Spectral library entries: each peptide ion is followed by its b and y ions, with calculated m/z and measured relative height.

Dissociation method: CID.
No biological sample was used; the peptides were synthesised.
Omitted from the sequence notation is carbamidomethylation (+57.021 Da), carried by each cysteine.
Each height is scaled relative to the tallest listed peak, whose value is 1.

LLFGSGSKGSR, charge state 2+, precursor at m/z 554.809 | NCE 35
175.12 (0.020) y1
227.18 (0.070) b2
267.65 (0.010) y5 2+
319.17 (0.050) y3
339.68 (0.020) y7 2+
368.19 (0.080) y8 2+
374.24 (0.010) b3
424.24 (0.010) b9 2+
431.27 (0.010) b4
441.73 (1.000) y9 2+
447.27 (0.030) y4
498.27 (0.190) y10 2+
518.30 (0.020) b5
534.30 (0.030) y5
591.32 (0.080) y6
678.35 (0.080) y7
735.37 (0.220) y8
790.45 (0.010) b8
847.47 (0.010) b9
882.44 (0.280) y9
934.50 (0.020) b10

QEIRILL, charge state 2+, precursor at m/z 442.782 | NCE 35
132.10 (0.219) y1
245.19 (0.247) y2
258.11 (0.123) b2
314.23 (0.014) y5 2+
320.69 (0.068) b5 2+
358.27 (0.055) y3
371.19 (0.055) b3
377.23 (1.000) b6 2+
378.75 (0.041) y6 2+
514.37 (0.192) y4
527.29 (0.041) b4
627.46 (0.260) y5
640.38 (0.123) b5
753.46 (0.123) b6

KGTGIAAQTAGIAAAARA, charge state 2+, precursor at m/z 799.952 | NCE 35
246.16 (0.030) y2
287.17 (0.030) b3
317.19 (0.050) y3
344.19 (0.020) b4
386.23 (0.020) y9 2+
388.23 (0.110) y4
414.73 (0.030) b9 2+
457.28 (0.170) b5
459.27 (0.160) y5
500.78 (0.060) y11 2+
528.31 (0.150) b6
530.30 (0.350) y6
535.30 (0.030) b12 2+
536.30 (0.030) y12 2+
570.82 (0.050) b13 2+
599.35 (0.200) b7
606.34 (0.030) b14 2+
628.36 (0.010) y14 2+
641.86 (0.040) b15 2+
643.39 (0.120) y7
656.87 (0.040) y15 2+
700.41 (0.500) y8
707.39 (0.030) y16 2+
727.41 (0.220) b8
735.90 (0.160) y17 2+
755.43 (0.720) b17 2+
771.45 (0.540) y9
828.46 (0.110) b9
872.49 (0.730) y10
899.49 (0.150) b10
956.52 (0.060) b11
1000.55 (0.700) y11
1069.60 (0.160) b12
1071.59 (0.820) y12
1140.64 (0.090) b13
1142.63 (1.000) y13
1211.67 (0.050) b14
1255.71 (0.090) y14
1282.71 (0.060) b15
1312.73 (0.120) y15
1353.75 (0.030) b16
1413.78 (0.040) y16
1470.80 (0.180) y17

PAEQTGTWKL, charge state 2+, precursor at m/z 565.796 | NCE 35
169.10 (0.150) b2
260.20 (0.330) y2
298.14 (0.560) b3
353.20 (0.070) y6 2+
417.23 (0.030) y7 2+
426.20 (0.430) b4
446.28 (0.330) y3
481.75 (0.060) y8 2+
500.25 (0.270) b9 2+
517.27 (0.210) y9 2+
527.25 (0.280) b5
547.32 (0.400) y4
584.27 (0.110) b6
604.35 (0.570) y5
685.32 (0.270) b7
705.39 (0.910) y6
833.45 (0.320) y7
871.39 (0.660) b8
962.49 (1.000) y8
999.49 (0.160) b9
1033.53 (0.430) y9

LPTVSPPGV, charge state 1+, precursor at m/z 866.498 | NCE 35
272.16 (0.100) y3
312.19 (0.010) b3
369.21 (1.000) y4
411.26 (0.020) b4
456.25 (0.230) y5
498.29 (0.070) b5
555.31 (0.020) y6
595.34 (0.050) b6
656.36 (0.020) y7
692.40 (0.010) b7
749.42 (0.080) b8
753.41 (0.040) y8

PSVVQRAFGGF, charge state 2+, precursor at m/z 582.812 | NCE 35
166.09 (0.050) y1
185.09 (0.110) b2
223.11 (0.110) y2
280.13 (0.130) y3
284.16 (0.270) b3
327.67 (0.010) y6 2+
334.20 (0.040) b6 2+
369.72 (0.100) b7 2+
383.23 (0.240) b4
391.70 (0.030) y7 2+
427.20 (0.240) y4
441.24 (0.190) y8 2+
443.25 (0.430) b8 2+
471.76 (0.180) b9 2+
490.77 (0.240) y9 2+
498.23 (0.170) y5
500.27 (0.980) b10 2+
511.29 (0.250) b5
534.29 (0.180) y10 2+
654.34 (0.560) y6
667.39 (0.240) b6
738.43 (0.560) b7
782.39 (1.000) y7
881.46 (1.000) y8
885.49 (0.540) b8
942.52 (0.090) b9
980.53 (0.670) y9
999.54 (0.170) b10
1067.56 (0.260) y10

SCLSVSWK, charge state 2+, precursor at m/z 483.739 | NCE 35
248.07 (0.360) b2
333.19 (0.050) y2
361.15 (0.150) b3
420.22 (0.150) y3
440.22 (0.080) y7 2+
448.19 (0.040) b4
519.29 (0.080) y4
547.25 (0.020) b5
606.32 (0.530) y5
634.29 (0.010) b6
719.41 (1.000) y6

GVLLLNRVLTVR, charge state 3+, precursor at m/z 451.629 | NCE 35
157.10 (0.070) b2
175.12 (0.020) y1
244.66 (0.020) y4 2+
270.18 (0.170) b3
274.19 (0.020) y2
372.25 (0.030) y6 2+
375.24 (0.220) y3
383.27 (0.550) b4
429.27 (0.190) y7 2+
433.28 (0.420) b8 2+
485.81 (0.660) y8 2+
488.32 (0.560) y4
489.83 (0.280) b9 2+
496.35 (0.080) b5
540.35 (0.030) b10 2+
542.35 (0.480) y9 2+
587.39 (0.130) y5
589.88 (0.050) b11 2+
598.90 (1.000) y10 2+
610.39 (0.020) b6
766.49 (0.050) b7
865.56 (0.030) b8